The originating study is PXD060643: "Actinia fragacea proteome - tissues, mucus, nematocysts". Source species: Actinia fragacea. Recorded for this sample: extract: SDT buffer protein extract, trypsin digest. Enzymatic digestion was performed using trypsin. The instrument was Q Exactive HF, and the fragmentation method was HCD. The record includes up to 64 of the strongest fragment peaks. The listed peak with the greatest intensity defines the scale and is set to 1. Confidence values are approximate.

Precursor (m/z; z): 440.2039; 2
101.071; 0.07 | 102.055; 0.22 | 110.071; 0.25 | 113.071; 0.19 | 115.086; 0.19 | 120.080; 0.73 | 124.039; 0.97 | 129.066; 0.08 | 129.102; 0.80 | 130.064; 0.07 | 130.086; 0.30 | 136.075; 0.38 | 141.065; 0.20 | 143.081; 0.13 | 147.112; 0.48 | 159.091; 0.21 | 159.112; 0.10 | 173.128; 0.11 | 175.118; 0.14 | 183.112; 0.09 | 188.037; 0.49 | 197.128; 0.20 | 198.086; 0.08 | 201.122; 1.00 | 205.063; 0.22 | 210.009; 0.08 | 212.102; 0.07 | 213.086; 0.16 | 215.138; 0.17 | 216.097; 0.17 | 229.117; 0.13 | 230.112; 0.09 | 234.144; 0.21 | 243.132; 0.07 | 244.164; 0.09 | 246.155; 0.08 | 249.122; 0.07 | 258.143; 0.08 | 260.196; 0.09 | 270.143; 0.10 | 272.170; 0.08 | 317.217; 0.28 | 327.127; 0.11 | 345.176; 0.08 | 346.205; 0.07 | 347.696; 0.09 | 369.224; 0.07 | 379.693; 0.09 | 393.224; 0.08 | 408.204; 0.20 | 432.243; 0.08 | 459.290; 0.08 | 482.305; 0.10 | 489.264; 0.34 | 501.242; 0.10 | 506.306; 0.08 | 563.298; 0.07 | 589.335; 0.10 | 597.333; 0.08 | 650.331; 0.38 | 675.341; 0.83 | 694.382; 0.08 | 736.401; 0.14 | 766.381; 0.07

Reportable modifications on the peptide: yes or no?
Yes. Mods: oxidation on M2.

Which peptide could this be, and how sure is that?
GM[Oxidation]WGDGLK, confident

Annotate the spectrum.
- 147.112: y1
- 260.196: y2
- 317.217: y3
- 432.243: y4
- 489.264: y5
- 675.341: y6
- 205.063: b2
- 129.102: y1-H2O
- 130.086: y1-NH3
- 141.065: b2-CH4SO
- 408.204: parent-CH4SO²⁺
- 159.091: immonium W

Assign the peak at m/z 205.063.
m/z: 205.063 | Ion: b2 | Description: the first 2 residues (GM), charge 1+

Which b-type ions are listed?
b2.

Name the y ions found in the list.
y1, y2, y3, y4, y5 and y6.